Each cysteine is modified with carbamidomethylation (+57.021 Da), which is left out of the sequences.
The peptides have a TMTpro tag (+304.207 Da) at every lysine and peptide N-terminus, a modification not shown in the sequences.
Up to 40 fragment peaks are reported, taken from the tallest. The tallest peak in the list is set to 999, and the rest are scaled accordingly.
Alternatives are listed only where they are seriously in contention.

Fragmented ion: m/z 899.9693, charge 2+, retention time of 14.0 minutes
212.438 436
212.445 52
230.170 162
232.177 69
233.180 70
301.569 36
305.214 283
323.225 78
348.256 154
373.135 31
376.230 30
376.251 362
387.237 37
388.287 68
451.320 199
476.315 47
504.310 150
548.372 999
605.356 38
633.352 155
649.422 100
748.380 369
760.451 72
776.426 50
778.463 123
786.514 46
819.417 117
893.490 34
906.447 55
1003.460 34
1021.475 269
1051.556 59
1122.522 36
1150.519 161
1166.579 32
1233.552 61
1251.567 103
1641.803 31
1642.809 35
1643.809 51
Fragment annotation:
451.320,y1
548.372,y2
649.422,y3
778.463,y4
893.490,y5
1051.556,y7
1166.579,y8
376.251,b1
504.310,b2
633.352,b3
748.380,b4
819.417,b5
906.447,b6
1021.475,b7
1150.519,b8
1251.567,b9
760.451,y4-18
1003.460,b7-18
1233.552,b9-18
348.256,a1
476.315,a2
605.356,a3
1122.522,a8
373.135,internal QED
305.214,whole tag
Candidate: AQEDASDETPK (99%)
Modified residues: only the fixed ones; Molecular formula: C63[13C]14H125N15[15N]4O29; Theoretical neutral mass: 1797.9242 Da; Intensity explained: 76%; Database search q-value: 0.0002; Protein: Sushi domain containing 5 (Predicted) (Susd5, A6I3N1); Residues: 232-242; Measured neutral mass: 1797.924 Da; Stretches of unproven order: none

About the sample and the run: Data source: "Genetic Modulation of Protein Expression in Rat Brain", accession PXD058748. The sample material stems from Rattus norvegicus. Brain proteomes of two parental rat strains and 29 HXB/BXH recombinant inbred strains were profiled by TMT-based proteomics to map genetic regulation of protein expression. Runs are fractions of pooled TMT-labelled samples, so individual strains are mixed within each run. Recorded for this sample: material: whole brain. The proteins underwent trypsin digestion. Spectra were acquired by HCD fragmentation; the instrument was Orbitrap Fusion.